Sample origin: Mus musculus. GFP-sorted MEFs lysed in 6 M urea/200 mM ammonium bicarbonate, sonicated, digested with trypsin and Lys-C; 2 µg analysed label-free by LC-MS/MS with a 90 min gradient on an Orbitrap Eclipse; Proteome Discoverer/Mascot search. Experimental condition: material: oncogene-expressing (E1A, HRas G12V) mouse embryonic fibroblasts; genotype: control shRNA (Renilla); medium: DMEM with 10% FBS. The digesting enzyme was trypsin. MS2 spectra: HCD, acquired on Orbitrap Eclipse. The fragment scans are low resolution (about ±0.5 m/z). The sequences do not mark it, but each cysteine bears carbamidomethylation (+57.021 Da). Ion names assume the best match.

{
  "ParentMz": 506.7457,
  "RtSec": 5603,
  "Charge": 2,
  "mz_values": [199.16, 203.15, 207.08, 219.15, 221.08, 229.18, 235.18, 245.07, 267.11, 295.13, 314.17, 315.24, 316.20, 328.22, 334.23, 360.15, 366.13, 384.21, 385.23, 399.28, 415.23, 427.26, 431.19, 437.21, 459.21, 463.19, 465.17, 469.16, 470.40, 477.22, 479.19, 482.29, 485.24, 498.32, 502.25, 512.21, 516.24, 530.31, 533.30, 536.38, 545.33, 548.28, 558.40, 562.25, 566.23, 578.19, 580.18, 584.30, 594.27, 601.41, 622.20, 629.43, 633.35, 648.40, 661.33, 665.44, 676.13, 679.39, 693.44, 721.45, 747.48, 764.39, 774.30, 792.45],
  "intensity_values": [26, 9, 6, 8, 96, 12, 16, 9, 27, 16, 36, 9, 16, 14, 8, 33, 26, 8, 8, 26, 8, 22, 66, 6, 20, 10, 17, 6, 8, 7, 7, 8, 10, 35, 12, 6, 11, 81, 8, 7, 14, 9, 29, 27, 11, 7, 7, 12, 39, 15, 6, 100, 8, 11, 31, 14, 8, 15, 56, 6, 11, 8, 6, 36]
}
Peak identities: 199.16 (b2) | 221.08 (y2) | 314.17 (b3) | 366.13 (y3-18) | 384.21 (y3) | 427.26 (b4) | 437.21 (y4-18) | 558.40 (b5) | 629.43 (b6) | 774.30 (b7-18) | 792.45 (b7)
Ranked matches:
  VVDLMAYMA [confident, 99%]
Precursor error: -0.1 ppm
Explained intensity: 31%
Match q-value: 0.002
Precursor neutral mass: 1011.477 Da
Order not shown by the fragments: M8-A9